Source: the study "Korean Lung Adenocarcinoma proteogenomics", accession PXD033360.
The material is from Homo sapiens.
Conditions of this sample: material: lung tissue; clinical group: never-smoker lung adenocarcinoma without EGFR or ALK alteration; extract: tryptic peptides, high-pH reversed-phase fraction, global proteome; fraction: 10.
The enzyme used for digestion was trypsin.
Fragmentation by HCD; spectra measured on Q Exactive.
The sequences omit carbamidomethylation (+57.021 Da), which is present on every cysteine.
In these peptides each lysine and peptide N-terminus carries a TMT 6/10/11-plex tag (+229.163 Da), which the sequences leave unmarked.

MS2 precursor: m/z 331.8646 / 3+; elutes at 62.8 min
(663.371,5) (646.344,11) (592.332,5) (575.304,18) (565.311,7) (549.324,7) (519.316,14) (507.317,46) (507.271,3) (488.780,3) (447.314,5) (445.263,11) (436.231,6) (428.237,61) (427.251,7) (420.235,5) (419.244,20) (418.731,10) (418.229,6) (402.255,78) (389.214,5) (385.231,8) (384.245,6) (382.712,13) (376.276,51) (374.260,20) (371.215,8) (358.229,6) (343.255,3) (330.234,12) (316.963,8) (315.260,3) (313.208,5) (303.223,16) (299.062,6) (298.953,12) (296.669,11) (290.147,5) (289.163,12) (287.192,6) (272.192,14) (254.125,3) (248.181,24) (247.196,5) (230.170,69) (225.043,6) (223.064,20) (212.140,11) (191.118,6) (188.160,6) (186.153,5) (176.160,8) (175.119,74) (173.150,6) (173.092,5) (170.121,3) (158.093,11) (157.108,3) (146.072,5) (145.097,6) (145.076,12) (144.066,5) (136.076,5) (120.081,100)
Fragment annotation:
y1	175.12
y4	445.26
y5	592.33
y5++	296.67
b2	402.26
b3	549.32
b5	663.37
y1-H2O	157.11
y1-NH3	158.09
y2-H2O	313.21
y3-NH3	371.22
y4-H2O	427.25
y4-NH3	428.24
y5-NH3	575.30
y6-NH3	646.34
b2-H2O	384.25
a1	303.22
a2	374.26
Imm-F	120.08
cleaved tag	230.17
Interpretation: TAFGGRR
Certainty: 95%
Modified residues: only the fixed ones
Precursor mass error: +0.1 ppm
Cleavages seen: 4 of 6
Protein: Coagulation factor XIII A chain (F13A1, P00488)
Residues: 7-13
Organism: Homo sapiens
Order not fixed by the main ion series: T1-A2